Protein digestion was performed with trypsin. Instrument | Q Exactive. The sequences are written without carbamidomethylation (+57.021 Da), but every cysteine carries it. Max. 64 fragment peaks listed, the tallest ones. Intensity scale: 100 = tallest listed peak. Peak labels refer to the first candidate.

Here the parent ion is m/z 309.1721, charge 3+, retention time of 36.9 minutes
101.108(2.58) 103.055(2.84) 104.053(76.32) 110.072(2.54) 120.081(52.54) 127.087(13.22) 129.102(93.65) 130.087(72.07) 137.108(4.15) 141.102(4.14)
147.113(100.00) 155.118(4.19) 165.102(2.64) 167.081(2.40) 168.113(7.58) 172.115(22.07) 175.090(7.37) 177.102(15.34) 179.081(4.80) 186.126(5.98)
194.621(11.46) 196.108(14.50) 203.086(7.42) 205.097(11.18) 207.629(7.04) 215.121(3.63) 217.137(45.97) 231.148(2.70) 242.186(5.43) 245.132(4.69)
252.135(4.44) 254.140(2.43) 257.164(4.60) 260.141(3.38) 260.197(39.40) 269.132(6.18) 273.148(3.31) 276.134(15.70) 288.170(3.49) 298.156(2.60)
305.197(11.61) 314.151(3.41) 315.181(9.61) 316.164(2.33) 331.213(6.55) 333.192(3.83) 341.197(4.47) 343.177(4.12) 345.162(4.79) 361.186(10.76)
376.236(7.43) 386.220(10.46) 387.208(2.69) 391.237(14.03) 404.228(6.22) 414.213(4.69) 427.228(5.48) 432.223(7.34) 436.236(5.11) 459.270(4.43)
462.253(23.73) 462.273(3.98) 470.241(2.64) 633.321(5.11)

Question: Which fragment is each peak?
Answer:
y1	147.11
y2	260.20
y3	391.24
y4	462.27
b2	260.14
y1-H2O	129.10
y1-NH3	130.09
y2-H2O	242.19
int(AM-CO)	175.09
int(GF-CO)	177.10
int(AM)	203.09
int(GF)	205.10
int(MI-CO)	217.14
int(MI)	245.13
int(GFA)	276.13
int(KGF)	333.19
int(KGFA)	404.23
immonium K	101.11
immonium M	104.05
immonium F	120.08

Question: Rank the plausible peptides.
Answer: MKGFAMIK, very strong

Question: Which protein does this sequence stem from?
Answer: GroES-like protein (mtnN, S5ZL79, Treponema pedis), residues 1 to 8 (shared; other genes: 1).

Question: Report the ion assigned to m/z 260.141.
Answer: m/z 260.141 is due to b2, that is, the first 2 residues (MK), charge 1+.

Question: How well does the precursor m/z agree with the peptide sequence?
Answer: The calculated m/z equals 309.1714; accordingly, the error equals +2.1 ppm.

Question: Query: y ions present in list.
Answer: y1, y2, y3 and y4.